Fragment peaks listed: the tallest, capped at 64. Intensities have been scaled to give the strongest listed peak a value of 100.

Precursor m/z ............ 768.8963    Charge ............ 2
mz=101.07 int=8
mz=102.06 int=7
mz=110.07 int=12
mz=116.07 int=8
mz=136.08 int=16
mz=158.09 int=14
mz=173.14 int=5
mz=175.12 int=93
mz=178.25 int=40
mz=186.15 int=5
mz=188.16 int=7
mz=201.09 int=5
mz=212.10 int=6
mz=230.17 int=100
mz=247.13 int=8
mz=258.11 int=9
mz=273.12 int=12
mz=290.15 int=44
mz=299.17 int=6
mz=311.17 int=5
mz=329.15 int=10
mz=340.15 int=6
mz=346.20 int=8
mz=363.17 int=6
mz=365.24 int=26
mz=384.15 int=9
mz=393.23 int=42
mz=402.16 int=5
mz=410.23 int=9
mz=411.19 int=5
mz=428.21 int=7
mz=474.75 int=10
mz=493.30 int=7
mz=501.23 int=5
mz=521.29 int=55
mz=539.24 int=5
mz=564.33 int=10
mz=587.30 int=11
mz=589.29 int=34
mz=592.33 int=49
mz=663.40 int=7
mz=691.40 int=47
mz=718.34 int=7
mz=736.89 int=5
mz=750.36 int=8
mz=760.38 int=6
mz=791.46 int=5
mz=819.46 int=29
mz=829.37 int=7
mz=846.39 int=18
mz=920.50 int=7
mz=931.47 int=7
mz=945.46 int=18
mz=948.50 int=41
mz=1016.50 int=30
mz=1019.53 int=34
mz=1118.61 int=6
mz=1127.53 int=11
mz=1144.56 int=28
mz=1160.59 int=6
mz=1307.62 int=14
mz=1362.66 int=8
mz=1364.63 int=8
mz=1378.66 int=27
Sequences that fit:
1. [TMT6plex]-YQAVQEAVEDR (0.99)
Chemical formula: C63[13C]4H106N17[15N]O23
Intensity explained: 78%
Protein: Utrophin (UTRN, P46939)
Protein positions: 886-896
Species: Homo sapiens
Neutral mass: 1535.778 Da
Order not shown by the fragments: none
Assignments:
230.17: tag ion
175.12: y1
521.29: b2
592.33: b3
691.40: b4
290.15: y2
393.23: b1
948.50: b6
1019.53: b7
589.29: y5
1016.50: y9
819.46: b5
1144.56: y10
365.24: a1
846.39: y7
945.46: y8
136.08: imm(Y)
158.09: y1-NH3
273.12: y2-NH3
1127.53: y10-NH3
564.33: a3
329.15: int(QEA)
258.11: int(QE)
101.07: imm(Q)
493.30: a2
920.50: a6
663.40: a4
428.21: int(AVQE)
718.34: y6
931.47: b6-NH3
102.06: imm(E)
829.37: y7-NH3
1118.61: b8
760.38: prec-NH3++
299.17: int(QAV)
201.09: int(EA)
791.46: a5
402.16: y3-NH3
501.23: y4-NH3

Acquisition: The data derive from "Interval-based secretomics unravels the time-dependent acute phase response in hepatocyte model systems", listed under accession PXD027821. Sample species: Homo sapiens. The digest was prepared with trypsin. For these measurements the instrument was Q Exactive.